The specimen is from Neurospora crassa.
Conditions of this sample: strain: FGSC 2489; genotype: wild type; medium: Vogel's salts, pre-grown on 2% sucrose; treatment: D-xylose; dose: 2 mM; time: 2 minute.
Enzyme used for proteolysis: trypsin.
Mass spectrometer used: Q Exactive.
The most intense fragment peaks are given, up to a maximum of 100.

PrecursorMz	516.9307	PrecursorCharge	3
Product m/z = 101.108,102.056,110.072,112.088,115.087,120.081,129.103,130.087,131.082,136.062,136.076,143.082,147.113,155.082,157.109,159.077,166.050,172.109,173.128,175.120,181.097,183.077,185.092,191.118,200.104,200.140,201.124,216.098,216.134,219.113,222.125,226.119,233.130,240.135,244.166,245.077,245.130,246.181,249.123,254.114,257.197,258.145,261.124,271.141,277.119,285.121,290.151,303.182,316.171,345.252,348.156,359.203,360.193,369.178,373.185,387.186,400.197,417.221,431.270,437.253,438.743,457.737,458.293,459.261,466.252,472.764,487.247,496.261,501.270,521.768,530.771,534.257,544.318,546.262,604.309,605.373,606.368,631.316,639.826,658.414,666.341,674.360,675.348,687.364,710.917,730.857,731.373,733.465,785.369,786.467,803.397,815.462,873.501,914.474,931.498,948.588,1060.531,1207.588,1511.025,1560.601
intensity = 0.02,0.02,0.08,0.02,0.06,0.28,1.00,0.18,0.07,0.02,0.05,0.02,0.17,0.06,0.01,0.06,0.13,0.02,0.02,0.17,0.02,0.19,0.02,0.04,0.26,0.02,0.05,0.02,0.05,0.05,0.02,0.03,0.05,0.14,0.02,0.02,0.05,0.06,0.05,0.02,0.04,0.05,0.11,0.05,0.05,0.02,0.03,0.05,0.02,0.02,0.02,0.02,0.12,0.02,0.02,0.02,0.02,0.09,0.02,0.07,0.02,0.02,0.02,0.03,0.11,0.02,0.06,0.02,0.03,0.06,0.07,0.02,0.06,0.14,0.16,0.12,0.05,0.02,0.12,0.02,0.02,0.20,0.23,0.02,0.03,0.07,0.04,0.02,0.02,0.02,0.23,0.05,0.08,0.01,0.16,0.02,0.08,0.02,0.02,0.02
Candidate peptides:
  AQAAFEKEKENQR [0.99]
Formula: C65H105N21O23 | Precursor error: +0.7 ppm | Explained intensity: 50% | Source protein: Cytochrome oxidase c assembly-domain-containing protein (NCU05551, Q7S712) | Position in protein: 273-285 | Taxon: Neurospora crassa | Order taken from the database: A1-Q2
Marked peaks: 120.081 immonium F, 200.104 b2, 675.348 y11++, 803.397 y6, 674.360 y5, 183.077 b2-NH3, 175.120 y1, 931.498 y7, 604.309 y9++, 240.135 int. EK-H2O, 546.262 y4, 639.826 y10++, 466.252 y7++, 417.221 y3, 1060.531 y8, 730.857 y12-NH3++, 530.771 y8++, 521.768 y8-H2O++, 115.087 int. AA-CO, 271.141 b3, 303.182 y2, 249.123 int. FE-CO, 277.119 int. FE, 258.145 int. EK, 219.113 int. AF, 191.118 int. AF-CO, 290.151 int. AAF, 172.109 a2, 101.108 immonium K, 1207.588 y9, 457.737 y7-NH3++, 400.197 y3-NH3, 631.316 y10-NH3++, 143.082 int. AA, 254.114 b3-NH3, 112.088 immonium R-NH3, 102.056 immonium E, 666.341 y11-H2O++, 348.156 int. AFE, 387.186 int. EKE, 534.257 int. FEKE, 369.178 int. EKE-H2O, 914.474 y7-NH3, 157.109 y1-H2O